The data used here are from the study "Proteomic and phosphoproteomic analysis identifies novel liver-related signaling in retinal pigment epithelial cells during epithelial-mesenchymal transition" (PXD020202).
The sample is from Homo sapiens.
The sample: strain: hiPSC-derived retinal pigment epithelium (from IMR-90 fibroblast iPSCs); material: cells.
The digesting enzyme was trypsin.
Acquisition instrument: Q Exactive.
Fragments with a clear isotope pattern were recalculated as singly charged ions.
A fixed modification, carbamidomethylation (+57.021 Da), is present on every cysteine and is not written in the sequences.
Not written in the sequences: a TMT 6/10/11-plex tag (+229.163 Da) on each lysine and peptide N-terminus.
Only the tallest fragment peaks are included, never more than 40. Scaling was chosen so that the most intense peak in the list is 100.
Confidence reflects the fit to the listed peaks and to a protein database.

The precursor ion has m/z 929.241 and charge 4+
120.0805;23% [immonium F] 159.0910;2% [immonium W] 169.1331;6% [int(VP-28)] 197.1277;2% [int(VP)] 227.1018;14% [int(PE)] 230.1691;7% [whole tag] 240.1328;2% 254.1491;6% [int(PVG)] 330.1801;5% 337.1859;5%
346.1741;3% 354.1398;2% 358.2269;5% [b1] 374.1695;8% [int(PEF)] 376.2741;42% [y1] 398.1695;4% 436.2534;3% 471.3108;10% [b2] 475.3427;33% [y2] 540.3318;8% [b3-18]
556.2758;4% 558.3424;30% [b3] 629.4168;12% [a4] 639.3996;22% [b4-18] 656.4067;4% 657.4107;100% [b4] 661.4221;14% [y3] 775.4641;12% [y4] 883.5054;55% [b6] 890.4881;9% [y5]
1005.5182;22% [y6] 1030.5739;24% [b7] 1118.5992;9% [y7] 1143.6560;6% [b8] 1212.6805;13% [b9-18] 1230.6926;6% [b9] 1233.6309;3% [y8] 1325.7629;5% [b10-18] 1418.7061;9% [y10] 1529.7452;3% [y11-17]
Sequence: QLSVPEFISLPVGTVENQQGQDIDDNWVK
Posterior probability: 99%
Modifications: only the fixed ones | Elemental formula: C160[13C]8H263N39[15N]2O53 | Calculated monoisotopic mass: 3712.9354 Da | Matched intensity: 94% | Protein match: 45 kDa calcium-binding protein (SDF4, Q9BRK5) | Location: 252-280 | Species: Homo sapiens | Precursor neutral mass: 3712.935 Da